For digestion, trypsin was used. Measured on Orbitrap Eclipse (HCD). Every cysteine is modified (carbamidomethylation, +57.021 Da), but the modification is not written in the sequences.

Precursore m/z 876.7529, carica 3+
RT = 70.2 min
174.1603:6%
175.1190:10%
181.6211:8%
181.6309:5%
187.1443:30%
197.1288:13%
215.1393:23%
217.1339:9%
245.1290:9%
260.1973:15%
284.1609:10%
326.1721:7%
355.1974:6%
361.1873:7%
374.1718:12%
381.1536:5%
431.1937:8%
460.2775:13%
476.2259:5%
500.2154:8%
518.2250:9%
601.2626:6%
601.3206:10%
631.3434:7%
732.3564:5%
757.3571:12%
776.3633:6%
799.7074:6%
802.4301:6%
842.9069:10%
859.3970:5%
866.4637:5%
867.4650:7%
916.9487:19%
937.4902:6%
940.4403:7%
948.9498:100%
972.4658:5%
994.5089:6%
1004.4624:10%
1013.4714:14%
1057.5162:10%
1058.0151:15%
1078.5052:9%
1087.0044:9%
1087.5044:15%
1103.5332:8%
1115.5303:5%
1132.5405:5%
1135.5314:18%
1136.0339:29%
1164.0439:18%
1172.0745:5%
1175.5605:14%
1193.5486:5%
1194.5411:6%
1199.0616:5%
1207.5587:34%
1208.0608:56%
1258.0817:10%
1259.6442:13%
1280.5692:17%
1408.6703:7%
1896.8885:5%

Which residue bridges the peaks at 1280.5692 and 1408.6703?
The spacing comes out at 128.1011. That corresponds to lysine (K), residue mass 128.0950.

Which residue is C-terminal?
Lysine, symbol K.

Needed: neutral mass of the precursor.
It is 2627.237 Da, since (m/z − 1.00728) × 3 gives that value.

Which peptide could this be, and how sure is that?
ITSGPFEPDLYKSDM[Oxidation]EVQDAELK (confidence 0.99)

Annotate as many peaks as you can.
y2 at 260.1973, y4 at 460.2775, y7 at 802.4301, y9 at 1078.5052, y11 at 1280.5692, y12 at 1408.6703, y14++ at 842.9069, y16 at 1896.8885, y16++ at 948.9498, y17++ at 1013.4714, y18++ at 1087.0044, y19++ at 1135.5314, y20++ at 1164.0439, y20+++ at 776.3633, y21++ at 1207.5587, y22++ at 1258.0817, b2 at 215.1393, b7 at 732.3564, b10 at 1057.5162, y16-CH4SO++ at 916.9487, y16-NH3++ at 940.4403, y17-H2O++ at 1004.4624, y19-CH4SO++ at 1103.5332, y21-CH4SO++ at 1175.5605, b2-H2O at 197.1288, b3-H2O at 284.1609, a2 at 187.1443, int(PF-CO) at 217.1339, int(PF) at 245.1290, int(PDL) at 326.1721, int(PFE) at 374.1718, int(GPFE) at 431.1937, y18++ isotope at 1087.5044, y19++ isotope at 1136.0339, y21++ isotope at 1208.0608